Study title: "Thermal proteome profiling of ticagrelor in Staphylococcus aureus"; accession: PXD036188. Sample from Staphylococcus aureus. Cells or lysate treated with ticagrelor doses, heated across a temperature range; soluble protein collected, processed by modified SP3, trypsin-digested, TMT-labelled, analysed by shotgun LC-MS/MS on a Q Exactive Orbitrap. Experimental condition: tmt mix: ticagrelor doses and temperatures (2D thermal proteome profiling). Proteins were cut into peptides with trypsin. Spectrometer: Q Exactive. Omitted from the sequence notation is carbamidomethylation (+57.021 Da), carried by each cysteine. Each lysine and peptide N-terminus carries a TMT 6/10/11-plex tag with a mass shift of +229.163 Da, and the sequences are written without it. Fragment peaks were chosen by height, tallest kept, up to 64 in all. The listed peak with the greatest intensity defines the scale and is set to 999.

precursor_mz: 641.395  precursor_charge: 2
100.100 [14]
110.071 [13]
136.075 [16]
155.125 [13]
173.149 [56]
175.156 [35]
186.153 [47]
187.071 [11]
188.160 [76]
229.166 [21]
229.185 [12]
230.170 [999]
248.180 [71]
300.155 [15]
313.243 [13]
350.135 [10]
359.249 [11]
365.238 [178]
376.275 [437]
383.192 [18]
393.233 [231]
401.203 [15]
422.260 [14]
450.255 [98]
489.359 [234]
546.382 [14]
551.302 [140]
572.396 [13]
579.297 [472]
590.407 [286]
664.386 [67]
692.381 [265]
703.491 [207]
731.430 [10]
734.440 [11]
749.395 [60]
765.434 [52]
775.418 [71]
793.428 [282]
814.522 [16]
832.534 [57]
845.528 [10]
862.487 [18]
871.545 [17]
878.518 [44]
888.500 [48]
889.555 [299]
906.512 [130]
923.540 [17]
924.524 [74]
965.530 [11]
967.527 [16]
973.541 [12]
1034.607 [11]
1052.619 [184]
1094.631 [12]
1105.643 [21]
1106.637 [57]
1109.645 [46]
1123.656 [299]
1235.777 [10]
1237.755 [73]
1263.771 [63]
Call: YGELTLK (0.95) / YGEITLK (0.05)
Mass alone cannot separate the I and L versions.
PTMs: only the fixed ones; Formula: C54[13C]8H102N10[15N]2O16; Calculated mass: 1280.7746 Da; Explained intensity: 77%; Stretches of unproven order: none
Peak assignments (best match):
100.100 [14] unassigned
110.071 [13] unassigned
136.075 [16] imm. Y
155.125 [13] unassigned
173.149 [56] unassigned
175.156 [35] unassigned
186.153 [47] unassigned
187.071 [11] internal GE
188.160 [76] unassigned
229.166 [21] unassigned
229.185 [12] unassigned
230.170 [999] intact tag
248.180 [71] unassigned
300.155 [15] internal GEL
313.243 [13] unassigned
350.135 [10] unassigned
359.249 [11] y1-NH3
365.238 [178] a1
376.275 [437] y1
383.192 [18] unassigned
393.233 [231] b1
401.203 [15] internal GELT
422.260 [14] a2
450.255 [98] b2
489.359 [234] y2
546.382 [14] unassigned
551.302 [140] a3
572.396 [13] y3-H2O
579.297 [472] b3
590.407 [286] y3
664.386 [67] a4
692.381 [265] b4
703.491 [207] y4
731.430 [10] unassigned
734.440 [11] unassigned
749.395 [60] unassigned
765.434 [52] a5
775.418 [71] b5-H2O
793.428 [282] b5
814.522 [16] y5-H2O
832.534 [57] y5
845.528 [10] unassigned
862.487 [18] unassigned
871.545 [17] y6-H2O
878.518 [44] a6
888.500 [48] b6-H2O
889.555 [299] y6
906.512 [130] b6
923.540 [17] unassigned
924.524 [74] unassigned
965.530 [11] unassigned
967.527 [16] unassigned
973.541 [12] unassigned
1034.607 [11] unassigned
1052.619 [184] unassigned
1094.631 [12] unassigned
1105.643 [21] unassigned
1106.637 [57] unassigned
1109.645 [46] unassigned
1123.656 [299] unassigned
1235.777 [10] unassigned
1237.755 [73] unassigned
1263.771 [63] unassigned